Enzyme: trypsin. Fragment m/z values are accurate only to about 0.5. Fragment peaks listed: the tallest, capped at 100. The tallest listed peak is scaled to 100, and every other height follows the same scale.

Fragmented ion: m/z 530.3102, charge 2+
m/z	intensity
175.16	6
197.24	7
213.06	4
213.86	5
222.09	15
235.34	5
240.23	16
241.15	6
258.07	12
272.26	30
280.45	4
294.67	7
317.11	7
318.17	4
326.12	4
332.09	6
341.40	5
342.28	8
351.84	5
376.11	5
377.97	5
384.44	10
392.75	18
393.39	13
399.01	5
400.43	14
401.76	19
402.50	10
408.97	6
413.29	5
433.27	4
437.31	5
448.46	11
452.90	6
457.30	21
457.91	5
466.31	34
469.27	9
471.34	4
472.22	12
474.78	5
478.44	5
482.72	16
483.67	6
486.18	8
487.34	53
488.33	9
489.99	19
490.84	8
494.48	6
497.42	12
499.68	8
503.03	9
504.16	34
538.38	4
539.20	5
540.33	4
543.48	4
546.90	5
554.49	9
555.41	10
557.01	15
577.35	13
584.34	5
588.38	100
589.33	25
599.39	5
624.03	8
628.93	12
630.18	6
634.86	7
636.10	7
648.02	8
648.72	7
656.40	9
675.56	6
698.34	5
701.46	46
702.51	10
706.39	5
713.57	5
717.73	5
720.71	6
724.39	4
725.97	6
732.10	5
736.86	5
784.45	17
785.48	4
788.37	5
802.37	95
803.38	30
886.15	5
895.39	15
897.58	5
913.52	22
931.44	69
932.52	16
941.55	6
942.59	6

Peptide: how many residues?
Residue count: 9.

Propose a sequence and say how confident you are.
  KETLTSKPR - 0.99

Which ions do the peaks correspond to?
* 175.16 = y1
* 240.23 = b2-H2O
* 258.07 = b2
* 272.26 = y2
* 400.43 = y3
* 401.76 = y7^2
* 466.31 = y8^2
* 469.27 = y4-H2O
* 472.22 = b4
* 487.34 = y4
* 488.33 = y4 M+1
* 555.41 = b5-H2O
* 588.38 = y5
* 589.33 = y5 M+1
* 701.46 = y6
* 702.51 = y6 M+1
* 784.45 = y7-H2O
* 788.37 = b7
* 802.37 = y7
* 803.38 = y7 M+1
* 913.52 = y8-H2O
* 931.44 = y8
* 932.52 = y8 M+1

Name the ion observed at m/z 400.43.
The annotation at m/z 400.43 is y3, which stands for the last 3 residues (KPR), charge 1+.

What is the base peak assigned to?
You are looking at y5 at m/z 588.38, which corresponds to the last 5 residues (TSKPR), charge 1+.

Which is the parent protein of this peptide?
Serine/threonine-protein kinase PTK2/STK2 (PTK2, P47116), residues 614 to 622.

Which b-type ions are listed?
b2, b4 and b7.